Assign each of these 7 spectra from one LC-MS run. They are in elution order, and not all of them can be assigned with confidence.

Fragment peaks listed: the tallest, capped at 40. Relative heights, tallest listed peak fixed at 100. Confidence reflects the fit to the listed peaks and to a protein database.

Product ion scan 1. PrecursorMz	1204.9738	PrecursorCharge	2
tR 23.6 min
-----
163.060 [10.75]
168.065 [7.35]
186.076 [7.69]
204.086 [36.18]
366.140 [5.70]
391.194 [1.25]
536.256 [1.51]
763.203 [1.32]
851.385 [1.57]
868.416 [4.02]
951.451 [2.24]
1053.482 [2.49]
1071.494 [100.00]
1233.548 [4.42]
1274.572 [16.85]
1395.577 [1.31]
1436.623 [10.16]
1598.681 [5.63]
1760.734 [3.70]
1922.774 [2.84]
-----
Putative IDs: unassigned
Precursor neutral mass: 2407.933 Da

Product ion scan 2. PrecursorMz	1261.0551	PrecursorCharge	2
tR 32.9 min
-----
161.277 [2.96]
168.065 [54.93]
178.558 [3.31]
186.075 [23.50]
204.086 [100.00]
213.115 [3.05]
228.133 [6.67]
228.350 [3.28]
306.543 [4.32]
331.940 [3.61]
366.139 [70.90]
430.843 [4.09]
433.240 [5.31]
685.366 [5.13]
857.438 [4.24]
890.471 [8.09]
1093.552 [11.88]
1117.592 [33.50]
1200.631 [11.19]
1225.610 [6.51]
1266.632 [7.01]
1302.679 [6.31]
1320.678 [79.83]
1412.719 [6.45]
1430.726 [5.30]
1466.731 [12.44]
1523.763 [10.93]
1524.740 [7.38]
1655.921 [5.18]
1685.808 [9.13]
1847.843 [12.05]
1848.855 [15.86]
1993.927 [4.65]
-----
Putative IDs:
- VQPFN[+1403.5073]VTQGK (90%)
Elemental formula: C104H169N17O54
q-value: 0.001
Precursor neutral mass: 2520.096 Da
Peak labels: 433.24: y4, 890.47: y8, 228.13: b2, 685.37: b6, 168.07: oxonium HexNAc-2H2O, 186.08: oxonium HexNAc-H2O, 204.09: oxonium HexNAc, 366.14: oxonium HexHexNAc, 1117.59: Y0, 1320.68: Y1, 1466.73: Y1+Fuc, 1523.76: Y2, 1685.81: Y3, 1847.84: Y4, 1848.86: Y4 iso1

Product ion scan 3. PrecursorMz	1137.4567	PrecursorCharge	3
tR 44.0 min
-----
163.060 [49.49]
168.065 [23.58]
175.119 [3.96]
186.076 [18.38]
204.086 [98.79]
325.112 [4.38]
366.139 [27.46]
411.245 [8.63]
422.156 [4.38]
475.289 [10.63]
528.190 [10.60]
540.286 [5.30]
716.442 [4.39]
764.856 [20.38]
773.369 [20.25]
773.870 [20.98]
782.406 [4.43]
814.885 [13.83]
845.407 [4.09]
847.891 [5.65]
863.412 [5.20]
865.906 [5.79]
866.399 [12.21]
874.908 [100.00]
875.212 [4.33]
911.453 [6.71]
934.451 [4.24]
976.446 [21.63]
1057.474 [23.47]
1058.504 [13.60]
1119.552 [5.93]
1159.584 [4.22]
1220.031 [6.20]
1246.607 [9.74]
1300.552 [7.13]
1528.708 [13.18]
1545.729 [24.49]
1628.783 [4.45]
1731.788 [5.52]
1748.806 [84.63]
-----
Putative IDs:
- NAN[+1864.6342]STFEELEHVR (90%)
Elemental formula: C135H216N22O79
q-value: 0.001
Precursor neutral mass: 3409.348 Da
Peak labels: 175.12: y1, 411.25: y3, 540.29: y4, 782.41: y6, 911.45: y7, 1159.58: y9, 1246.61: y10, 168.07: oxonium HexNAc-2H2O, 186.08: oxonium HexNAc-H2O, 204.09: oxonium HexNAc, 366.14: oxonium HexHexNAc, 528.19: oxonium Hex2HexNAc, 773.37: Y0^2, 874.91: Y1^2, 976.45: Y2^2, 1057.47: Y3^2, 1545.73: Y0, 1748.81: Y1, 773.87: Y0^2 iso1

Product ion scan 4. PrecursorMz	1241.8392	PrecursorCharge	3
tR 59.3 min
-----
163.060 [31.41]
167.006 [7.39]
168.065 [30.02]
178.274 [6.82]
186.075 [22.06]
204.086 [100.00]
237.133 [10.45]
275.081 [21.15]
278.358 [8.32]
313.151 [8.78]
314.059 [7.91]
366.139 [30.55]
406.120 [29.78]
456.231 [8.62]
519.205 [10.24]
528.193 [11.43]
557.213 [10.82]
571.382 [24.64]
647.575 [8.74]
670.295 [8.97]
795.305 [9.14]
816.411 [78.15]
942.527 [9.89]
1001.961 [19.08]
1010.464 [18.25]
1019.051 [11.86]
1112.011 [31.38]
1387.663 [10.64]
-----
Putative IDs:
- C[+57.0215]NMIN[+1702.5813]GTDGDSFHPLITK at M+1 (90%)
Elemental formula: C149H240N26O79S2
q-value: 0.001
Precursor neutral mass: 3722.496 Da (M+1 peak)
Peak labels: 571.38: y5, 942.53: y8, 1387.66: y13, 275.08: b2, 406.12: b3, 519.21: b4, 168.07: oxonium HexNAc-2H2O, 186.08: oxonium HexNAc-H2O, 204.09: oxonium HexNAc, 366.14: oxonium HexHexNAc, 528.19: oxonium Hex2HexNAc, 1010.46: Y0^2, 1112.01: Y1^2

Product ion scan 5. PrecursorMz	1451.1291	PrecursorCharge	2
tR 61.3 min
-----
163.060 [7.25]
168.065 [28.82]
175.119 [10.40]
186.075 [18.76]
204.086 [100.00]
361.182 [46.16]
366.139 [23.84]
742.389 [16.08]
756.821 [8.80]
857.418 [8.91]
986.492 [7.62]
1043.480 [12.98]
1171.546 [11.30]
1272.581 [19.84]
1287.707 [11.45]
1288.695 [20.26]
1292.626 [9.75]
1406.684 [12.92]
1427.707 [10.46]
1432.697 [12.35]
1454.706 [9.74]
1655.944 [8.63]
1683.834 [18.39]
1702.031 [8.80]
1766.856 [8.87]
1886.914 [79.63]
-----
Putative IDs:
- LAN[+1216.4229]LTQGEDQYYLR at M+1 (90%)
Elemental formula: C120H190N22O60
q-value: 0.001
Precursor neutral mass: 2900.244 Da (M+1 peak)
Peak labels: 175.12: y1, 742.39: y5, 857.42: y6, 1043.48: y8, 1171.55: y9, 1272.58: y10, 168.07: oxonium HexNAc-2H2O, 186.08: oxonium HexNAc-H2O, 204.09: oxonium HexNAc, 366.14: oxonium HexHexNAc, 1683.83: Y0, 1886.91: Y1

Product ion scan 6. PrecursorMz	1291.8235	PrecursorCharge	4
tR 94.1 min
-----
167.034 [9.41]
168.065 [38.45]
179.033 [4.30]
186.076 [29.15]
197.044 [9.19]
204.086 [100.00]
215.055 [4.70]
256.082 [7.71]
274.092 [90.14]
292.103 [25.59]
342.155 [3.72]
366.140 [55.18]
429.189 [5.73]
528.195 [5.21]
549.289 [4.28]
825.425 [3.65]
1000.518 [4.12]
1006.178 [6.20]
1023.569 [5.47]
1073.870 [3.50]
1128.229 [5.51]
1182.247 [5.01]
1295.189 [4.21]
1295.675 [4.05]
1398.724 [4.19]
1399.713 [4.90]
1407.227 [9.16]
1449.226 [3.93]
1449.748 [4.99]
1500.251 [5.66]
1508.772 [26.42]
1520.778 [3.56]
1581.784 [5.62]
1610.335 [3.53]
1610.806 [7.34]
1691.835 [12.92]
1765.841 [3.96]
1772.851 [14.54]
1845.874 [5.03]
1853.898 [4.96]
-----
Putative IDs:
- FGHSPLVN[+2350.8304]LTGGLSHASDVVLYHQHK (90%)
Elemental formula: C217H339N43O101
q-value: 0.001
Precursor neutral mass: 5163.265 Da
Peak labels: 549.29: y4, 825.43: y6, 1023.57: y8, 1520.78: y13, 342.16: b3, 429.19: b4, 1772.85: b18-H2O, 168.07: oxonium HexNAc-2H2O, 186.08: oxonium HexNAc-H2O, 204.09: oxonium HexNAc, 274.09: oxonium NeuAc-H2O, 292.10: oxonium NeuAc, 366.14: oxonium HexHexNAc, 528.20: oxonium Hex2HexNAc, 1006.18: Y1^3, 1073.87: Y2^3, 1407.23: Y0^2, 1508.77: Y1^2, 1581.78: Y1+Fuc^2

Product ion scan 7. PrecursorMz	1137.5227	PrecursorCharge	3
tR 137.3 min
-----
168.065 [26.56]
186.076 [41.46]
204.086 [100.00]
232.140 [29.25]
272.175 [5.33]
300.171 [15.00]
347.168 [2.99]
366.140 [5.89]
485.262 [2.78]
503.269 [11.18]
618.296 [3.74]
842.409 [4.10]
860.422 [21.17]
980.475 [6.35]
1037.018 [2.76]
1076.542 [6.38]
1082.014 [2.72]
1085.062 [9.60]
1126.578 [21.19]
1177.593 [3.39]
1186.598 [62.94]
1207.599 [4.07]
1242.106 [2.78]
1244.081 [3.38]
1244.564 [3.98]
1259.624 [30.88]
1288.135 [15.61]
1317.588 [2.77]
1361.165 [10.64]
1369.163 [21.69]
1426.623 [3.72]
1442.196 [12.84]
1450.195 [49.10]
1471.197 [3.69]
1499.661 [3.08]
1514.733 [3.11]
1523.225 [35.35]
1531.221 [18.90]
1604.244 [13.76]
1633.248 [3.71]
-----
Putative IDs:
- LWLPVN[+1241.4545]LTWADLEDRDGR (90%)
Elemental formula: C146H228N30O63
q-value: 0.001
Precursor neutral mass: 3409.546 Da
Peak labels: 232.14: y2, 347.17: y3, 503.27: y4, 618.30: y5, 860.42: y7, 300.17: b2, 485.26: y4-H2O, 842.41: y7-H2O, 272.18: a2, 168.07: oxonium HexNAc-2H2O, 186.08: oxonium HexNAc-H2O, 204.09: oxonium HexNAc, 366.14: oxonium HexHexNAc, 1085.06: Y0^2, 1186.60: Y1^2, 1259.62: Y1+Fuc^2, 1288.14: Y2^2, 1361.17: Y2+Fuc^2, 1369.16: Y3^2, 1450.20: Y4^2, 1531.22: Y5^2

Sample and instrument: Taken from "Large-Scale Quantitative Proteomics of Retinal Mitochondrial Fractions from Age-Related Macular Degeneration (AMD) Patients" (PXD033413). The material is from Homo sapiens. Recorded for this sample: material: retinal pigment epithelium, organelle-enriched fraction; clinical group: early AMD (Minnesota Grading System stage 2). Proteins were cut into peptides with trypsin. Acquired on Orbitrap Fusion Lumos.